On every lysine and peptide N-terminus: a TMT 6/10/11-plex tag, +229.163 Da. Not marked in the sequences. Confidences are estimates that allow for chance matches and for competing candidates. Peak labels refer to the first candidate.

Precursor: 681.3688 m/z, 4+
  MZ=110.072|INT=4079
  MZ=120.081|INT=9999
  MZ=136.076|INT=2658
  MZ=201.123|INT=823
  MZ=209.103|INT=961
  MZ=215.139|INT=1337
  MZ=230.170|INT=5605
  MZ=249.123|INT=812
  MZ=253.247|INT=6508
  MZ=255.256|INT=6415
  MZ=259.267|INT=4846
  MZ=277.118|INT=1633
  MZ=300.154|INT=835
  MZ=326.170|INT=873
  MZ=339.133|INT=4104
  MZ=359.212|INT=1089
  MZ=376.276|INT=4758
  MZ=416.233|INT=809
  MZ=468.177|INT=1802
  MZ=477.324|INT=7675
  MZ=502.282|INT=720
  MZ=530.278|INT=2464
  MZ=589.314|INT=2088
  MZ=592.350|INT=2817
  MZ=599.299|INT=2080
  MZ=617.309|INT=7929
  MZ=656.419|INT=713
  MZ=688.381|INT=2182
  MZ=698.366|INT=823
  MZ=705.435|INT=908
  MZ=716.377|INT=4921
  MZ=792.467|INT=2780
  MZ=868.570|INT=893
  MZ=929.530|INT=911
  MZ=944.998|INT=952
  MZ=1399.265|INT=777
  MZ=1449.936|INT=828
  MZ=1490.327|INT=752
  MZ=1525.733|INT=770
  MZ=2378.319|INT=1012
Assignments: 376.276 (y1 +K), 477.324 (y2 +T), 592.350 (y3 +N[Deamidated]), 705.435 (y4 +L), 792.467 (y5 +S), 929.530 (y6 +H), 359.212 (b1 +E), 416.233 (b2 +G), 530.278 (b3 +N), 617.309 (b4 +S), 716.377 (b5 +V), 599.299 (b4-H2O), 698.366 (b5-H2O), 502.282 (a3), 589.314 (a4), 688.381 (a5), 201.123 (internal LS), 209.103 (internal AH), 249.123 (internal EF-CO), 277.118 (internal EF), 110.072 (H immonium), 120.081 (F immonium), 230.170 (intact tag)
Sequence: EGNSVLSGFNVEFLAHSLN[Deamidated]TK [0.99]
Mods: deamidation on N19 | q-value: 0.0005 | Residues the ladder does not order: L6-A15

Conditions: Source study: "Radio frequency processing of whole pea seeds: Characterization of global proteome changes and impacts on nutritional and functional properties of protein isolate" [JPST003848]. The sample comes from Lathyrus oleraceus subsp. oleraceus. Digestion of the proteins employed trypsin. MS used: Q Exactive.